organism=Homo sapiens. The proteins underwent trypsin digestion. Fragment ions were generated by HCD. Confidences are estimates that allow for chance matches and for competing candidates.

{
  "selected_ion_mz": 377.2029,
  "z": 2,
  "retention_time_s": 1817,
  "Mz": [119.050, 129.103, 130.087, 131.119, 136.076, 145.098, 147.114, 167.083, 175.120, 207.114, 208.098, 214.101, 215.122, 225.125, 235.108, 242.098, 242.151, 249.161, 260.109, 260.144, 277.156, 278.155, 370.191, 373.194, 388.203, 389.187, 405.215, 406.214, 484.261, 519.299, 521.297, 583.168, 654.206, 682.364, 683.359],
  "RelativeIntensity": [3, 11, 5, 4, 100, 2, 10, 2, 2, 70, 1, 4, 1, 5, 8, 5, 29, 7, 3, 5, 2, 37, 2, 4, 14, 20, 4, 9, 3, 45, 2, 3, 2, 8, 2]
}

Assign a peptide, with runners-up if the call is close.
* AYIQMK, high
* AYLQMK, very low

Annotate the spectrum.
ion	m/z
y1	147.114
y2	278.155
y3	406.214
y4	519.299
y5	682.364
b2	235.108
y1-H2O	129.103
y1-NH3	130.087
y2-H2O	260.144
y3-H2O	388.203
y3-NH3	389.187
a2	207.114
internal IQ	242.151
internal YI-CO	249.161
internal QM	260.109
internal YI	277.156
internal IQM	373.194
internal YIQ	405.215
imm(Y)	136.076

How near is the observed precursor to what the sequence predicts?
Error +2.9 ppm vs. calculated m/z 377.2018.

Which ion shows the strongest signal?
m/z 136.076 is due to imm(Y), that is, the immonium ion of tyrosine.

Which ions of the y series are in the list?
y1, y2, y3, y4 and y5.

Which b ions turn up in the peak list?
b2.